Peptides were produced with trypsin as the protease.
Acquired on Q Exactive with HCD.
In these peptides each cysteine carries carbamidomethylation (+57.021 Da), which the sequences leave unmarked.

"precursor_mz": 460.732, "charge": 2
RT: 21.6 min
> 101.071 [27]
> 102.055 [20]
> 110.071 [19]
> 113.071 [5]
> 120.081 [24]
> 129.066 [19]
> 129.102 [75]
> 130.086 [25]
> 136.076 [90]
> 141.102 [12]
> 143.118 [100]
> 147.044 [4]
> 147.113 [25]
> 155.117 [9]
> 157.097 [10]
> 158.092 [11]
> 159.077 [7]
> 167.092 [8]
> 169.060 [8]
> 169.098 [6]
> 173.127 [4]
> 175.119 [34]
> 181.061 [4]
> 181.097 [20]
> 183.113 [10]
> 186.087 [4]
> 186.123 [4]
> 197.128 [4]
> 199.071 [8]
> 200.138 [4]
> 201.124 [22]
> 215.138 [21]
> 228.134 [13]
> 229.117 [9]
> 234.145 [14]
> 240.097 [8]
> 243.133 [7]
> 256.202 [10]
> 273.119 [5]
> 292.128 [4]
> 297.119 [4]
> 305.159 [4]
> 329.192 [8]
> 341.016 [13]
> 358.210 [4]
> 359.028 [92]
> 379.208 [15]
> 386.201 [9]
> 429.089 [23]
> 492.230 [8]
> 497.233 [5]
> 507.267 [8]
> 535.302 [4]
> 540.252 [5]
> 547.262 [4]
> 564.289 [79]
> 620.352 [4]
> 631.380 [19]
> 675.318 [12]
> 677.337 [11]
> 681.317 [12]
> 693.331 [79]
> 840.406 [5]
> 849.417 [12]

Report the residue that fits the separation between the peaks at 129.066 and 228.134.
The spacing comes out at 99.068. That corresponds to valine (V), residue mass 99.068.

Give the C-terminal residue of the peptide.
Arginine (R).

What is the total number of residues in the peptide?
9 amino acid residues.

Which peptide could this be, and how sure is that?
1. AGVEGQGFR - high, 99%

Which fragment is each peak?
- 101.071: a2
- 102.055: immonium E
- 120.081: immonium F
- 129.066: b2
- 158.092: y1-NH3
- 175.119: y1
- 200.138: a3
- 228.134: b3
- 305.159: y2-NH3
- 379.208: y3
- 507.267: y4
- 547.262: y5-NH3
- 564.289: y5
- 675.318: y6-H2O
- 693.331: y6
- 849.417: y8

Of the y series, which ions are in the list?
y1, y3, y4, y5, y6 and y8.

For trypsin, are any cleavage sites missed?
No.

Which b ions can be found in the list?
b2 and b3.

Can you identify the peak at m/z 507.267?
The ion y4 gives the peak at m/z 507.267; it corresponds to the last 4 residues (QGFR), charge 1+.